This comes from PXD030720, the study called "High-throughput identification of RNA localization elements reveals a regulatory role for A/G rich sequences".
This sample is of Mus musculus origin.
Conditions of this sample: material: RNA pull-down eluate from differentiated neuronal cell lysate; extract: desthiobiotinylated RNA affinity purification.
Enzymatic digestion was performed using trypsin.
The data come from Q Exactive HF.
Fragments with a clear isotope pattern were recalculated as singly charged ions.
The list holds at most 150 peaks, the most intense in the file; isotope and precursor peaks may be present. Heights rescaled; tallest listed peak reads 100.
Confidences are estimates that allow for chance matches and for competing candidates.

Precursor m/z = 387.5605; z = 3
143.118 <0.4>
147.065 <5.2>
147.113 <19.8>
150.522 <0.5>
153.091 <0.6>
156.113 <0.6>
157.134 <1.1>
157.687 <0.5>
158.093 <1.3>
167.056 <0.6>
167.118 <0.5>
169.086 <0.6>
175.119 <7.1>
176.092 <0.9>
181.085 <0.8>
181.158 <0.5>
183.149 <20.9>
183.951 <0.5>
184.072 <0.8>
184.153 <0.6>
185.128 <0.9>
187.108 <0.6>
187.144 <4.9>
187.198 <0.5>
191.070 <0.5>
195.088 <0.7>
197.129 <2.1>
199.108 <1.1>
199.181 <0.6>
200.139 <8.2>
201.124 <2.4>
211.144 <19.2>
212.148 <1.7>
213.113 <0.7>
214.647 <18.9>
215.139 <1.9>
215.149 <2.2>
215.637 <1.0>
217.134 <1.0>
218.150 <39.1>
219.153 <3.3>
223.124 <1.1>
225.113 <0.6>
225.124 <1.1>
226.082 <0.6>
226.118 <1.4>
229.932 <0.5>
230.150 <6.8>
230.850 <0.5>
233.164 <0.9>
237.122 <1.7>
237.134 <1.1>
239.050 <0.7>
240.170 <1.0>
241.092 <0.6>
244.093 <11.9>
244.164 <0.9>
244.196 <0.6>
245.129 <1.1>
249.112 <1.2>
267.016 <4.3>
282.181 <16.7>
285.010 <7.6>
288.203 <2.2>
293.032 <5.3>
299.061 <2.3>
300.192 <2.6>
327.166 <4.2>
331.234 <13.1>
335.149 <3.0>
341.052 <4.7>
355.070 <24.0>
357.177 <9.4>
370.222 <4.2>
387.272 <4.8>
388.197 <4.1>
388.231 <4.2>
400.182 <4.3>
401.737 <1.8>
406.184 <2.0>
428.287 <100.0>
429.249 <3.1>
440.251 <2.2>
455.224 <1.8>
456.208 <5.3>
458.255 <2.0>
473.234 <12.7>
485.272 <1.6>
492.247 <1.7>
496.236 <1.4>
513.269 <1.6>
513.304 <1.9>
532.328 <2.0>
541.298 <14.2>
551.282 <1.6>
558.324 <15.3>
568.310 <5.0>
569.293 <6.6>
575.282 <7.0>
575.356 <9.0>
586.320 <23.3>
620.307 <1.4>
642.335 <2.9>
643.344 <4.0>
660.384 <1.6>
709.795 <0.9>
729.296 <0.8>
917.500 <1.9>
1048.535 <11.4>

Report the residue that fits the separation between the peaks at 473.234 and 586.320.
The gap amounts to 113.086; the matching residue is leucine or isoleucine (L/I) at residue mass 113.084.

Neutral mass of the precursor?
(m/z − 1.00728) × 3 = 1159.660 Da.

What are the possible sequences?
TKDQLFPLAK
Match probability: 99%

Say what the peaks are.
| m/z | ion |
|---|---|
| 147.11 | y1 +K |
| 218.15 | y2 +A |
| 331.23 | y3 +L |
| 428.29 | y4 +P |
| 214.65 | y4^2 |
| 575.36 | y5 +F |
| 230.15 | b2 +TK |
| 473.23 | b4 +DQ |
| 237.12 | b4^2 |
| 586.32 | b5 +L |
| 200.14 | y2-18 |
| 201.12 | y2-17 |
| 558.32 | y5-17 |
| 327.17 | b3-18 |
| 455.22 | b4-18 |
| 456.21 | b4-17 |
| 568.31 | b5-18 |
| 569.29 | b5-17 |
| 157.13 | int(LA-28) |
| 183.15 | int(PL-28) |
| 185.13 | int(LA) |
| 211.14 | int(PL) |
| 217.13 | int(FP-28) |
| 244.09 | int(DQ) |
| 245.13 | int(FP) |
| 282.18 | int(PLA) |
| 357.18 | int(DQL) |
| 429.25 | int(FPLA) |
| 485.27 | int(KDQL) |
| 184.15 | int(PL-28) isotope |
| 212.15 | int(PL) isotope |
| 215.15 | y4^2 isotope |
| 219.15 | y2 isotope |

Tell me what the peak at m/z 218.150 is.
What appears at m/z 218.150 is y2, namely the last 2 residues (AK), charge 1+.

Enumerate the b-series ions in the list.
b2, b4 and b5.